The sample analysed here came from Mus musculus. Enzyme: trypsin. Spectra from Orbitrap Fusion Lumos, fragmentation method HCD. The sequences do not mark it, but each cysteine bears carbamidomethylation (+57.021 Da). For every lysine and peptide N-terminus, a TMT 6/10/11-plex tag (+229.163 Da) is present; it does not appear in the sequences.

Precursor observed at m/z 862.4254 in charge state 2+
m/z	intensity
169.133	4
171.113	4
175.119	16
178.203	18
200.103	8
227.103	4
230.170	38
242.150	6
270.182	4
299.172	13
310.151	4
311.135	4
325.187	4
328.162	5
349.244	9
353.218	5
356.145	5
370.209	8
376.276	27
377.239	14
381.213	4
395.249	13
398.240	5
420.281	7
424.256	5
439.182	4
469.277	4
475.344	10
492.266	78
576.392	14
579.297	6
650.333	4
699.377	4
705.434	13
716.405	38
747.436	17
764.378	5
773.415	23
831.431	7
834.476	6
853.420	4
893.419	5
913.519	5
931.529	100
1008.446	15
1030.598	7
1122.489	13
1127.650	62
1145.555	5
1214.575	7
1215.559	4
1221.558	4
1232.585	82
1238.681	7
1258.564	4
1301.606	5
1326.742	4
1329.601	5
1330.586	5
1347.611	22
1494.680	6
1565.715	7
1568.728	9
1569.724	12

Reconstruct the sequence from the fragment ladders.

Charge 2+ and m/z 862.4254 put the neutral mass of the precursor at 1722.836 Da.

y series from the C-terminal end, starting value H2O + H+ (19.018):
y1 175.119: +156.101 = R
y? 716.405: +541.286 = unidentified residues
y? 831.431: +115.026 = D
y? 1145.555: +314.124 = a gap that may be Q + W (this step gives no order)
y? 1232.585: +87.030 = S
y? 1347.611: +115.026 = perhaps D
From the end of the y ladder to the whole peptide (MH+): 376.23 = F with the terminal +229.16

b series, N-terminal residue first, counted from a proton (1.007):
b1 377.239: +376.232 = F with the terminal +229.16
b2 492.266: +115.027 = perhaps D
b3 579.297: +87.031 = S
b4 650.333: +71.036 = A
b5 764.378: +114.045 = N
b6 893.419: +129.041 = E
b7 1008.446: +115.027 = D
b8 1122.489: +114.043 = N
b9 1221.558: +99.069 = V

Across the two ladders, b 1221.558 to the complement of y 175.119: 328.17 = unidentified residues

Sequence with mass gaps: F[115.027]SANEDNV[328.17]R.

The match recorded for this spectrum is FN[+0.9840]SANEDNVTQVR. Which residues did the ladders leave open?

- N[+0.9840]: calculated 115.027, observed 115.027
- TQV: calculated 328.175, observed 328.17
Peptide mass: 1722.838 Da (calculated).

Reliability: 0.99
Fragment ions: y1 = 175.119, cleaved tag = 230.170, a1 = 349.244, b1 = 377.239, b2 = 492.266, b3 = 579.297, b4 = 650.333, y6-NH3 = 699.377, y6 = 716.405, b5 = 764.378, y7 = 831.431, parent-H2O 2+ = 853.420, b6 = 893.419, b7 = 1008.446, b8 = 1122.489, y10 = 1145.555, y11-H2O = 1214.575, y11-NH3 = 1215.559, b9 = 1221.558, y11 = 1232.585, y12-H2O = 1329.601, y12-NH3 = 1330.586, y12 = 1347.611